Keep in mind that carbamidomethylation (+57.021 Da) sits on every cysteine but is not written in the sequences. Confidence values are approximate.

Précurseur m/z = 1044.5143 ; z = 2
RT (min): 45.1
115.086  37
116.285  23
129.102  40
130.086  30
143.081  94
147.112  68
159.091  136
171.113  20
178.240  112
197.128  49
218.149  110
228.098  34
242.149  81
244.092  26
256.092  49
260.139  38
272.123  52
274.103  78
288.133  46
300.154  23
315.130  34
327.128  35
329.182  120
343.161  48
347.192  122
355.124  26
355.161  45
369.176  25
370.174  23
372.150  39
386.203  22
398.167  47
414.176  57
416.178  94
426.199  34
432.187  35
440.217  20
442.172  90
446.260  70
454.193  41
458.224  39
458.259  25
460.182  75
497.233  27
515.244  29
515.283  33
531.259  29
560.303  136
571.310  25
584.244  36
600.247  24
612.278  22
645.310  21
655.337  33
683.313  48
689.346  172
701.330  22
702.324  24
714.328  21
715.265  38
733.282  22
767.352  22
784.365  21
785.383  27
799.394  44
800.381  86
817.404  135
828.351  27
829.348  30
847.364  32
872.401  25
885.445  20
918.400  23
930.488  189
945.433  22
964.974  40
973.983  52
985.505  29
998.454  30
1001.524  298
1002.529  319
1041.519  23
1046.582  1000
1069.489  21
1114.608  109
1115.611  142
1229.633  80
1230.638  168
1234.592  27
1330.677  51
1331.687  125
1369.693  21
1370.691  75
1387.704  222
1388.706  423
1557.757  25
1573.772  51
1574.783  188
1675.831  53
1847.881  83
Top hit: AAVN[Deamidated]GTWGTDIALQENVEAK (90%)
PTMs: deamidation on N4 | Molecular formula: C90H142N24O33 | Mass error: -1.5 ppm | Matched intensity: 47% | Bond coverage: 16 of 19 | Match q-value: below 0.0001 | Precursor neutral mass: 2087.014 Da | Stretches of unproven order: N4-T6
Fragment matches:
y(9) iso1: 1002.529
y(9): 1001.524
y(13): 1387.704
y(8): 930.488
y(6): 689.346
y(10) iso1: 1115.611
immonium W: 159.091
y(5): 560.303
y(7): 817.404
y(3): 347.192
y(3)-H2O: 329.182
y(2): 218.149
y(10): 1114.608
b(2): 143.081
y(7)-NH3: 800.381
b(3): 242.149
y(11): 1229.633
int. N[Deamidated]GT: 274.103
int. N[Deamidated]GTW: 460.182
y(4): 446.260
y(1): 147.112
int. VN[Deamidated]G: 272.123
y(12): 1330.677
y(14): 1573.772
int. N[Deamidated]GT-H2O: 256.092
int. ENV: 343.161
b(7)-H2O: 683.313
y(7)-H2O: 799.394
y(1)-H2O: 129.102
int. QEN: 372.150
a(2): 115.086
y(1)-NH3: 130.086
b(6): 515.244
b(6)-H2O: 497.233
int. DIA: 300.154
b(7): 701.330
b(11)-H2O: 1069.489
y(13)-H2O: 1369.693

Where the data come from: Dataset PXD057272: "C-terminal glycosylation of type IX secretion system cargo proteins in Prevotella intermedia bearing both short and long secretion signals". Sample source (organism): Prevotella intermedia ATCC 25611 = DSM 20706. Digestion protease: trypsin. Data were collected with HCD fragmentation on Orbitrap Fusion Lumos.